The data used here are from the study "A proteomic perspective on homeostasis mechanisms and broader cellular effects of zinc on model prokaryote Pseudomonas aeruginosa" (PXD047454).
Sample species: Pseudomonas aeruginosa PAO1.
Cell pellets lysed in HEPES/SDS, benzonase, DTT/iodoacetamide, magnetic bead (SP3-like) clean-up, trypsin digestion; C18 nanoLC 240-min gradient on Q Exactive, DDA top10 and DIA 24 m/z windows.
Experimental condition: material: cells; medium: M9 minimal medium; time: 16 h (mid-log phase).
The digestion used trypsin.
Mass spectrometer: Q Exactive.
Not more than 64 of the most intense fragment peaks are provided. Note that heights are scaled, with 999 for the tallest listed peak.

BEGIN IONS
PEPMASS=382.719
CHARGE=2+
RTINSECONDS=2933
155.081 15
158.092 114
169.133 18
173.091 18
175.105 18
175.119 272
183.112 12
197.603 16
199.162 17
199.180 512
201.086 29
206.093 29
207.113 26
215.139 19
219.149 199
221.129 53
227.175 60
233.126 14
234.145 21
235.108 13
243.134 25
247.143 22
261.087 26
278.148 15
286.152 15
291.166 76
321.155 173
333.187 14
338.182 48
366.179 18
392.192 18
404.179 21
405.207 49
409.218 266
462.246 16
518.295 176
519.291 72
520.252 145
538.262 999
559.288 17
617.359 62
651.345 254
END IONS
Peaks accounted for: 234.145: y2, 291.166: y3, 405.207: y4, 518.295: y5, 617.359: y6, 247.143: b2, 219.149: a2
Top candidate: FVLNGSK - high
PTMs: none
Monoisotopic mass: 763.4228 Da
Matched intensity: 15%
Neutral mass: 763.423 Da